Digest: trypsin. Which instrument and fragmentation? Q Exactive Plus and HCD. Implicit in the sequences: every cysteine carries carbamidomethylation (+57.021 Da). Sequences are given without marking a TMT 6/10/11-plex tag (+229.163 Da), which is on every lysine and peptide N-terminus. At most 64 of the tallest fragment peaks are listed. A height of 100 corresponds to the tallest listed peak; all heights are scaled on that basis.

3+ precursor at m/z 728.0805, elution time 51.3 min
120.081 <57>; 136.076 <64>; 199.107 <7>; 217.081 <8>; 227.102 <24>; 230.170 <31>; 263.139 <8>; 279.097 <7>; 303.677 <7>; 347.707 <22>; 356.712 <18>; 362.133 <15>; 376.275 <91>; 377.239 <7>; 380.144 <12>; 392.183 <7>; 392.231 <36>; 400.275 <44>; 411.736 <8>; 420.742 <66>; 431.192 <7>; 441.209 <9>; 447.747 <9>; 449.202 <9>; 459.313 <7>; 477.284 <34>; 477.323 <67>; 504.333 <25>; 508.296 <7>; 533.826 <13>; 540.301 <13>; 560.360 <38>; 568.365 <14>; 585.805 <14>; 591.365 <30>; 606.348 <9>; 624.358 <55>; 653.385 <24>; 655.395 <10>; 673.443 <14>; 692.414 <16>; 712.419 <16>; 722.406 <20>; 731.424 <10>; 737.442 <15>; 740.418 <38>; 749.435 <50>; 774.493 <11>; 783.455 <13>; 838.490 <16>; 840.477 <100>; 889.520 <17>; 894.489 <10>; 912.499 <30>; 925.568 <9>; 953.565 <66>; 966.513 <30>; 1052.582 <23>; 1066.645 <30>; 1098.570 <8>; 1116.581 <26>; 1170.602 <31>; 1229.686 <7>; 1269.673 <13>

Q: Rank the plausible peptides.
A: GIPASGAGLIYDTLM[Oxidation]TK
Certainty: 0.99

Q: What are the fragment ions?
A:
ion	m/z
immonium Y	136.08
DT internal	217.08
tag ion	230.17
YD internal	279.10
y3-18(2+)	303.68
YDT-18 internal	362.13
y1	376.28
YDT internal	380.14
IYD internal	392.18
b2	400.28
PASGAG internal	441.21
y2-18	459.31
y2	477.32
y3-64	560.36
b4	568.37
y3-18	606.35
y3	624.36
b5	655.40
y4-64	673.44
b6	712.42
precursor-17(3+)	722.41
y4	737.44
y5-64	774.49
b7	783.46
y5	838.49
b8	840.48
y6-64	889.52
a9	925.57
b9	953.57
y7-64	1052.58
b10	1066.65
y7-18	1098.57
y7	1116.58
Likely co-fragmented peptide: FYISPEFGVYGTSQK, charge 3, m/z 727.73; its peaks: y2 504.33, b2 540.30, y3 591.37, b3 653.39, y4 692.41, b4 740.42, y5 749.44, y6 912.50, b6 966.51, b8 1170.60, b9 1269.67